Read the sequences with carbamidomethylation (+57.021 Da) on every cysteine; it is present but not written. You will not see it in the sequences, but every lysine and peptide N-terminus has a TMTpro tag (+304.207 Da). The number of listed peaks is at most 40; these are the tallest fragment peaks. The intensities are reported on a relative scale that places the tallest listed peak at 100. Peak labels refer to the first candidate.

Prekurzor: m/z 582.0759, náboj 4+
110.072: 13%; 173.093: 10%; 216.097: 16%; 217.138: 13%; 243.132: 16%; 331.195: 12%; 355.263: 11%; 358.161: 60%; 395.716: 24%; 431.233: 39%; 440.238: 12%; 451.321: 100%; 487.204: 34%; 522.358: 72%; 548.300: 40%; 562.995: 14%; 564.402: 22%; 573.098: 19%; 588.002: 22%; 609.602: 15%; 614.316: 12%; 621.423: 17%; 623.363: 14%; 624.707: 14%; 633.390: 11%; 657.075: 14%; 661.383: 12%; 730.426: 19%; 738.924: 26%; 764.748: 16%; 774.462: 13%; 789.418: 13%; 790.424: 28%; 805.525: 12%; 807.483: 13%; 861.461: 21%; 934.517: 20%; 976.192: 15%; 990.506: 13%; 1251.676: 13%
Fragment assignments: internal DLE at 358.161, y1 at 451.321, y2 at 522.358, b2 at 548.300, y3 at 621.423, a3 at 633.390, b3 at 661.383, b4 at 790.424, y5 at 807.483, b5 at 861.461, b6 at 990.506
Possible peptides:
1. QDLEAEVSQLTGEVAK - 99%
Monoisotopic mass: 2324.2721 Da; Intensity explained: 44%; Protein: Protein diaphanous homolog 1 (DIAPH1, O60610); Residues: 535-550; Species: Homo sapiens; Measured neutral mass: 2324.274 Da

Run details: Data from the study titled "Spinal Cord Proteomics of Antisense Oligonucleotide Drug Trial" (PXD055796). The material is from Homo sapiens. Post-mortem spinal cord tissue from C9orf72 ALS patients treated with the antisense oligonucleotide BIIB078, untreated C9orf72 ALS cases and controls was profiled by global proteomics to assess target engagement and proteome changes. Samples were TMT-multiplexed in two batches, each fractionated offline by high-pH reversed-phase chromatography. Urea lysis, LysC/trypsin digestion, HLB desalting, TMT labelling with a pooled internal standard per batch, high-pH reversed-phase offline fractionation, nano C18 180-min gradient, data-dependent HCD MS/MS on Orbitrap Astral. Recorded for this sample: run type: fraction series; material: spinal cord tissue; extract: high-pH reversed-phase peptide fraction; fraction: 60. For digestion, trypsin was used. Spectra were acquired by HCD fragmentation; the instrument was Orbitrap Astral.